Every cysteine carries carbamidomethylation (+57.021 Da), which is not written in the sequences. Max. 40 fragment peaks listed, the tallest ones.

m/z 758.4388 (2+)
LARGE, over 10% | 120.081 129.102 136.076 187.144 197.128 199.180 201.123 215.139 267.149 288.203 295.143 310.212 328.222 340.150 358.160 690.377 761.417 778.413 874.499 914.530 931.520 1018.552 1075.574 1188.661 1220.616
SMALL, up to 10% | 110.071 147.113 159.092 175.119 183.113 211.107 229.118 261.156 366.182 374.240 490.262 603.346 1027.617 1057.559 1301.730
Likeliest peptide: LTLLGSGLASISDIR (prob. 99%)
Error: -2.5 ppm
Cleavages seen: 12 of 14
From protein: VWFA domain-containing protein (NEMVEDRAFT_v1g242423, A7S2L7)
Location: 263-277
Protein's organism: Nematostella vectensis
Measured neutral mass: 1514.863 Da
Order taken from the database: L1-T2, S12-D13
Peak identities:
- 175.12: y1
- 288.20: y2
- 490.26: y4
- 603.35: y5
- 690.38: y6
- 761.42: y7
- 874.50: y8
- 931.52: y9
- 1018.55: y10
- 1075.57: y11
- 1188.66: y12
- 1301.73: y13
- 215.14: b2
- 328.22: b3
- 1057.56: y11-H2O
- 197.13: b2-H2O
- 310.21: b3-H2O
- 187.14: a2
- 183.11: internal SI-H2O
- 201.12: internal SI
- 229.12: internal DI

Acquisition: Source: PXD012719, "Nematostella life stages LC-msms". The sample comes from Nematostella vectensis. Peptides were produced with trypsin as the protease. Acquisition instrument: Q Exactive. Fragments with a clear isotope pattern were recalculated as singly charged ions.